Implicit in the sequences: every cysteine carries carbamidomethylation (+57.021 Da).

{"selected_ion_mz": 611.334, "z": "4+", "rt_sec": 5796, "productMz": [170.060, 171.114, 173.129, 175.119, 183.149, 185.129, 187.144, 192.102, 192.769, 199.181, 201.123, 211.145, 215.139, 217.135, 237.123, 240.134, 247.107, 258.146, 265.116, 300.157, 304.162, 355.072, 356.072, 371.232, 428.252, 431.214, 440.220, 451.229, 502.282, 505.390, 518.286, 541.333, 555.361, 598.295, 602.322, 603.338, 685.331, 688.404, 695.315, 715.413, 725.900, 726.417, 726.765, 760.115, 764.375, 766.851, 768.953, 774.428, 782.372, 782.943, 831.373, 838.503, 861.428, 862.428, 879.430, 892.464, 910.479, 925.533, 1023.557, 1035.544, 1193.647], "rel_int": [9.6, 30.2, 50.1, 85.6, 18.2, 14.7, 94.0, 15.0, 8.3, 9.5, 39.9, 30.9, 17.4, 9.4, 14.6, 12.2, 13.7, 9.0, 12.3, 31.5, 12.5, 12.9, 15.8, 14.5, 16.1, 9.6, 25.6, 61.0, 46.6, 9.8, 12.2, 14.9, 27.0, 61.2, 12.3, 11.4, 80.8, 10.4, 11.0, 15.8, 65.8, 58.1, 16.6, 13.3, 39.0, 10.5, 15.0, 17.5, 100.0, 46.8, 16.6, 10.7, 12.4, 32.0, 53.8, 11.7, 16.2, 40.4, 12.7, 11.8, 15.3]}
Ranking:
1. LGEKFFTSLGLKELPPSFFER | 99%
Modified residues: none
Chemical formula: C117H176N26O31
Calculated mass: 2441.2995 Da
Source protein: Peptidyl-dipeptidase A (MXAN_3581, Q1D6F2)
Residues: 330-350
Taxon: Myxococcus xanthus
Observed mass: 2441.307 Da
Ion assignments: 175.119 is y1 | 304.162 is y2 | 451.229 is y3 | 598.295 is y4 | 685.331 is y5 | 782.372 is y6 | 879.430 is y7 | 440.220 is y7(2+) | 171.114 is b2 | 300.157 is b3 | 428.252 is b4 | 910.479 is b8 | 1023.557 is b9 | 1193.647 is b11 | 725.900 is b13(2+) | 764.375 is y6-H2O | 861.428 is y7-H2O | 431.214 is y7-H2O(2+) | 892.464 is b8-H2O | 173.129 is int SL-CO | 183.149 is int LP-CO | 201.123 is int SL | 211.145 is int LP | 240.134 is int EK-H2O | 258.146 is int EK | 371.232 is int LKE

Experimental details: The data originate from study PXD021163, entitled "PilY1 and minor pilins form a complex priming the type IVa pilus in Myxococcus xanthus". The sample was obtained from Myxococcus xanthus DK 1622. Protein digestion was performed with trypsin. Which instrument? Q Exactive.